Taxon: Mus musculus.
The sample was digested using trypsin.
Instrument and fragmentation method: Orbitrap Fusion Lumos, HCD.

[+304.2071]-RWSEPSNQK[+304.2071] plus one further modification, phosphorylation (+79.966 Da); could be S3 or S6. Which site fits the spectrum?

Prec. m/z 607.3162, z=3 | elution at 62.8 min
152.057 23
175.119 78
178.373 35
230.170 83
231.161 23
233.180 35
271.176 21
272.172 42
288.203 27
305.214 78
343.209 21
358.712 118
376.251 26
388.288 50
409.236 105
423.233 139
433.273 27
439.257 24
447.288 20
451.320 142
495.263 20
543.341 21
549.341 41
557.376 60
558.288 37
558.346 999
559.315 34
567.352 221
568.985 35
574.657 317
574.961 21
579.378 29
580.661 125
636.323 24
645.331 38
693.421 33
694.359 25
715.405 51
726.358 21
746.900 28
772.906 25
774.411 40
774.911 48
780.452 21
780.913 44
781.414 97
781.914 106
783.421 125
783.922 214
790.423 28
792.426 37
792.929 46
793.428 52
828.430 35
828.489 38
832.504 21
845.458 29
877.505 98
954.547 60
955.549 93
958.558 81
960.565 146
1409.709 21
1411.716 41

Result: site S3, [+304.2071]-RWS[+79.9663]EPSNQK[+304.2071]. S3 accounts for y5²⁺ at 439.257, y4 at 780.452 and y5 at 877.505, which S6 cannot do.

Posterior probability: 99%
Matched peaks: {"231.161": "b1²⁺", "305.214": "whole tag", "358.712": "b3-H3PO4²⁺", "423.233": "b4-H3PO4²⁺", "439.257": "y5²⁺", "451.320": "y1", "495.263": "y6-NH3²⁺", "574.657": "precursor-H3PO4³⁺", "579.378": "y2", "636.323": "b8-H3PO4²⁺", "693.421": "y3", "780.452": "y4", "845.458": "b4-H3PO4", "877.505": "y5"}